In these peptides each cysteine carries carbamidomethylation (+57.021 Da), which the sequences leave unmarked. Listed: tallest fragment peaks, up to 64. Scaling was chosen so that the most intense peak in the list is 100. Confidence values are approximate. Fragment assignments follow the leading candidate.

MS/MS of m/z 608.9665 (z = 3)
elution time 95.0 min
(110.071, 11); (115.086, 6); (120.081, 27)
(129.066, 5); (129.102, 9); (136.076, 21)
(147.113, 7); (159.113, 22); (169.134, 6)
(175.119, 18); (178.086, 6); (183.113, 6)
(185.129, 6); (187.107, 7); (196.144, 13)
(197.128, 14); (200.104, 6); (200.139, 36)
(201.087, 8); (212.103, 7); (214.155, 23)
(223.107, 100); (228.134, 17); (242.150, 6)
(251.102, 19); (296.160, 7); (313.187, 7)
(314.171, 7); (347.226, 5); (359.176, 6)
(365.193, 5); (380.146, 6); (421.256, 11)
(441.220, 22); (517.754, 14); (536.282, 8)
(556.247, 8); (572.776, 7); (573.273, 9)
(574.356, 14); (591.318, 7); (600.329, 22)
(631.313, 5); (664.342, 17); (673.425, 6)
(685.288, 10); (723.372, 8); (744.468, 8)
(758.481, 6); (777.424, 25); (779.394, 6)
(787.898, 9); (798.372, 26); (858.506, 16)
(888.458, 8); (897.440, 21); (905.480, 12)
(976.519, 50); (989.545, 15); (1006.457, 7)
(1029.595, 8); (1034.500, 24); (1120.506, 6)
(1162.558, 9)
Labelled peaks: 175.12 [y1] | 441.22 [y3] | 556.25 [y4] | 685.29 [y5] | 798.37 [y6] | 897.44 [y7] | 1034.50 [y8] | 517.75 [y8 2+] | 1162.56 [y9] | 631.31 [y10 2+] | 723.37 [y12 2+] | 787.90 [y13 2+] | 251.10 [b2] | 380.15 [b3] | 572.78 [y9-H2O 2+] | 573.27 [y9-NH3 2+] | 223.11 [a2] | 185.13 [int. AL] | 201.09 [int. EA] | 296.16 [int. EAL-H2O] | 314.17 [int. EAL] | 365.19 [int. VQH] | 110.07 [immonium H] | 136.08 [immonium Y]
Proposed sequence: SYEALVQHVIEDHER
Confidence in the match: firm
Other candidates: n/a
Modified residues: none; Chemical formula: C79H121N23O27; Intensity explained: 44%; Cleavages seen: 11 of 14; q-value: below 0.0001; Protein: Activity-dependent neuroprotector homeobox protein (Adnp, Q9Z103); Residues: 232-246; Neutral mass: 1823.878 Da; Stretches of unproven order: S1-Y2, A4-L5, H13-E14
Probably co-isolated: NLMNAVVQTVK, 2+, precursor 608.84. Ions: 147.11 [y1] | 228.13 [b2] | 347.23 [y3] | 359.18 [b3] | 574.36 [y5] | 673.43 [y6] | 858.51 [y8] | 989.55 [y9]

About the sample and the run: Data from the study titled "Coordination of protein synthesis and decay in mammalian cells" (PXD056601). Sample organism: Mus musculus. Digestion: trypsin. Instrument used: Orbitrap Exploris 480. Fragmentation used: HCD.